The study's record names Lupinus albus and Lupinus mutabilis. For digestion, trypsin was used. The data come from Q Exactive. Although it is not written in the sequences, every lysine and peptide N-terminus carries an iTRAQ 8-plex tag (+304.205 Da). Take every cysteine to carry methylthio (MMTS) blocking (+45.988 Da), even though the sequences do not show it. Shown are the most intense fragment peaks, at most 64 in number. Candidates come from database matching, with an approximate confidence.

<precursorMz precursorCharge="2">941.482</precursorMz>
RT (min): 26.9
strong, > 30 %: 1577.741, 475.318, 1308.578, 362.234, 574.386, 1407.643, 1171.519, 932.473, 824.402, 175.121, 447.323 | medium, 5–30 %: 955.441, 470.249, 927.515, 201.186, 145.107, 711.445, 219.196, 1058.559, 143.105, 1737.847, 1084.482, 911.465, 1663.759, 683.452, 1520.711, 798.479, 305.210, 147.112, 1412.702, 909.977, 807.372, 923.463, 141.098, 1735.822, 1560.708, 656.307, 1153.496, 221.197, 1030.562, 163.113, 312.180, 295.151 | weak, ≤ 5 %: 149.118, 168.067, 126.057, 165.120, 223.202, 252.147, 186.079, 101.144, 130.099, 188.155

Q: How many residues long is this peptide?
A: Peptide length = 15 residues.

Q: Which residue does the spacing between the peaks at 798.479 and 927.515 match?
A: The residue mass of glutamate (E) is 129.043, which matches the gap of 129.036.

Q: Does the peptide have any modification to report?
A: No modification to report.

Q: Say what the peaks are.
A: y1 at 175.121, y2 at 312.180, y4 at 470.249, y6 at 656.307, y8 at 824.402, y9 at 955.441, y10 at 1084.482, y11 at 1171.519, y12 at 1308.578, y13 at 1407.643, y14 at 1520.711, b1 at 362.234, b2 at 475.318, b3 at 574.386, b4 at 711.445, b5 at 798.479, b6 at 927.515, b7 at 1058.559, b11 at 1412.702, y2-NH3 at 295.151, y8-NH3 at 807.372, y11-H2O at 1153.496, a2 at 447.323, a4 at 683.452, a7 at 1030.562, prec-H2O^2 at 932.473, whole tag at 305.210

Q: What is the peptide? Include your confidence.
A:
- GIVHSEMPAGEGTHR [0.99]